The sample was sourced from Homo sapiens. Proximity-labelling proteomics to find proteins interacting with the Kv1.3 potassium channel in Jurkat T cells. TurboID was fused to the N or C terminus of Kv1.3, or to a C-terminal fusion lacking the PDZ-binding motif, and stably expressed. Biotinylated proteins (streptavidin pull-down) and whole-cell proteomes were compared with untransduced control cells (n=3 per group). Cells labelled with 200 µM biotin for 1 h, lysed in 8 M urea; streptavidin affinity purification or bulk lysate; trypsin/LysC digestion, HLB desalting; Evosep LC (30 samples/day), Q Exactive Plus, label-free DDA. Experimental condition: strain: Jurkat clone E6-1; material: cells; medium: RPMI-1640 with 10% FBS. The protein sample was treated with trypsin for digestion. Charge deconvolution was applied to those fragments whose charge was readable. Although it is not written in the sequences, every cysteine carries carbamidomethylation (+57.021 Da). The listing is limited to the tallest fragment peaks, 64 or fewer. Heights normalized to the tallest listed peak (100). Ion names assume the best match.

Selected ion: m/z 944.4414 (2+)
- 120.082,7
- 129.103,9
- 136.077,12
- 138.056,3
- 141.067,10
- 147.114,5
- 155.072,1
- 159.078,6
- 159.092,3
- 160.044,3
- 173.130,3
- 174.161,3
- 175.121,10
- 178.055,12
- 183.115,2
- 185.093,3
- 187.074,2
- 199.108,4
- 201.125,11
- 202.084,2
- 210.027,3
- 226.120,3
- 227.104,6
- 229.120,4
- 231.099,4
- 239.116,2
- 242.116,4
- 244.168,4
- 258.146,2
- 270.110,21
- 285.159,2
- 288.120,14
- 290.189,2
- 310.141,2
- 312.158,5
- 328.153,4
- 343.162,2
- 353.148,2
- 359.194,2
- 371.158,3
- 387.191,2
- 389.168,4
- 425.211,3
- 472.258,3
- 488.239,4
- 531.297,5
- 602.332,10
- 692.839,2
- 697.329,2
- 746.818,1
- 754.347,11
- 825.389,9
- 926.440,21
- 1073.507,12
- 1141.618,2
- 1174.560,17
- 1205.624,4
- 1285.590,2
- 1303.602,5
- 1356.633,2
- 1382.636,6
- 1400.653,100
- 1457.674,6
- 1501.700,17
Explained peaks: 175.121 -> y(1)+ +R; 425.211 -> y(3)+ +SY; 697.329 -> y(6)+ +SQG; 754.347 -> y(7)+ +G; 825.389 -> y(8)+ +A; 926.440 -> y(9)+ +T; 1073.507 -> y(10)+ +F; 1174.560 -> y(11)+ +T; 1303.602 -> y(12)+ +E; 1400.653 -> y(13)+ +P; 1501.700 -> y(14)+ +T; 159.078 -> b(2)+ +GT; 288.120 -> b(3)+ +E; 387.191 -> b(4)+ +V; 488.239 -> b(5)+ +T; 1285.590 -> y(12)-H2O+; 1382.636 -> y(13)-H2O+; 141.067 -> b(2)-H2O+; 270.110 -> b(3)-H2O+; 359.194 -> a(4)+; 173.130 -> int. VT-CO; 183.115 -> int. VT-H2O; 199.108 -> int. TP; 201.125 -> int. VT; 227.104 -> int. PE; 229.120 -> int. EV; 231.099 -> int. TE; 310.141 -> int. TPE-H2O; 328.153 -> int. TPE; 120.082 -> imm(F); 136.077 -> imm(Y)
Rank 1: GTEVTPETFTAGSQGSYR [99%]
Molecular formula: C80H122N22O31
Protein: Serine/threonine-protein kinase LMTK2 (LMTK2, Q8IWU2)
Neutral mass: 1886.868 Da
Residues the ladder does not order: G1-T2, S13-G15, S16-Y17